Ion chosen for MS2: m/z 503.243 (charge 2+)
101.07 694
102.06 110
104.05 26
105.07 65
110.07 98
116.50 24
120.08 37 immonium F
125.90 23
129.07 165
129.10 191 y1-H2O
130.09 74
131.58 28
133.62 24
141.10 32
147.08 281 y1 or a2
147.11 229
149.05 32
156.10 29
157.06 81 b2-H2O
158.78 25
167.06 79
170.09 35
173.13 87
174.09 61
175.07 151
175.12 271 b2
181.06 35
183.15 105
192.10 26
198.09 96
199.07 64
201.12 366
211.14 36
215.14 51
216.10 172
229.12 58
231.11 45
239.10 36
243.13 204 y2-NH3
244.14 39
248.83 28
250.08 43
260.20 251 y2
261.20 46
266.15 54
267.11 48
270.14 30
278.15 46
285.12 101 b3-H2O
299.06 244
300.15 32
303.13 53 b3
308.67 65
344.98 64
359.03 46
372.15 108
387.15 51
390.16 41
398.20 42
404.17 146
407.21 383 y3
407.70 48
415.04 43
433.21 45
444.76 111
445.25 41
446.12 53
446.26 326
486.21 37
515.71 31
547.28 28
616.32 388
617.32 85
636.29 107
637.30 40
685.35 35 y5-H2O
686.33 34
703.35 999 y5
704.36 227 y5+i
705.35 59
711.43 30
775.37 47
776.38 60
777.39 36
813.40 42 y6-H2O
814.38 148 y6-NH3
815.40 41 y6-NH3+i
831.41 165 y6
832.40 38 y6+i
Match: SSKT[+79.9663]DFLK - near certain, 99%
Modifications: phosphorylation on T4 | Formula: C41H69N10O17P | Calculated monoisotopic mass: 1004.4580 Da | Intensity explained: 37% | Order not fixed by the main ion series: T4-D5, L7-K8

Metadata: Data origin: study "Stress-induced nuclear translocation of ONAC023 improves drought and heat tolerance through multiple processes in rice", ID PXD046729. The biological source of the sample is Oryza sativa. Sample conditions: strain: Zhonghua 11 (japonica); material: seedlings; extract: anti-FLAG immunoprecipitation, in-gel trypsin digest. The spectra were recorded on LTQ Orbitrap Velos. Low-resolution MS/MS; allow 0.5 m/z on fragment masses.